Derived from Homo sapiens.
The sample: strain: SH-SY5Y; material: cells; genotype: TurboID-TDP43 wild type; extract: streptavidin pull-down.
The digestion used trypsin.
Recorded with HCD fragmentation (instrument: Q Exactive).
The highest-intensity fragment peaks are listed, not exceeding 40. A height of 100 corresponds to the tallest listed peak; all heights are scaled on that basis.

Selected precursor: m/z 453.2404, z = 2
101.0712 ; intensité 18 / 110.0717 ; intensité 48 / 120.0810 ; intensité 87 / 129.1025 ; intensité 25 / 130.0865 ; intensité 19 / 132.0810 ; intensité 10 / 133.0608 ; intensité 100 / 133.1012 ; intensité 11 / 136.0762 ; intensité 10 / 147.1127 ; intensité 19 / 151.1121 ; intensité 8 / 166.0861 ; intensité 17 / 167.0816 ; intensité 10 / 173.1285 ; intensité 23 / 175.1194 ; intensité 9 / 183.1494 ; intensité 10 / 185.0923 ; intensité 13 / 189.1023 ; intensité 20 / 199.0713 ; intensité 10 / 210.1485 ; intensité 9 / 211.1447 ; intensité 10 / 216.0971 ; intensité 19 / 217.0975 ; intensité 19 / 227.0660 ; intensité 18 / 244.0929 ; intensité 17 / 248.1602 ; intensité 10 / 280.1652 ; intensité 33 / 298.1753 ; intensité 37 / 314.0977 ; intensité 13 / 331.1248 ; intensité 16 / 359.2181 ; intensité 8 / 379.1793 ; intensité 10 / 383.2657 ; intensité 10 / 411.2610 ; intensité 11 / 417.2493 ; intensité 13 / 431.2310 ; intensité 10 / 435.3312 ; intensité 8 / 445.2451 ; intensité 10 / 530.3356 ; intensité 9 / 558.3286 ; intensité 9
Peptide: LPSLFSQN
Match probability: 0.98
Runners-up: none found
Modified residues: none | Elemental formula: C41H64N10O13 | Theoretical neutral mass: 904.4654 Da | Matched intensity: 55% | Bonds covered: 5 of 7 | Protein match: A-kinase anchor protein 8-like (AKAP8L, Q9ULX6) | Organism: Homo sapiens | Neutral mass: 904.466 Da
Fragment assignments: y1 (133.0608); b2 (211.1447); b3 (298.1753); b4 (411.2610); b5 (558.3286); y2-NH3 (244.0929); y3-NH3 (331.1248); b3-H2O (280.1652); a2 (183.1494); a4 (383.2657); a5 (530.3356); internal PS-H2O (167.0816); internal PS (185.0923); internal SQ (216.0971); internal PSLF (445.2451); Imm-Q (101.0712); Imm-F (120.0810)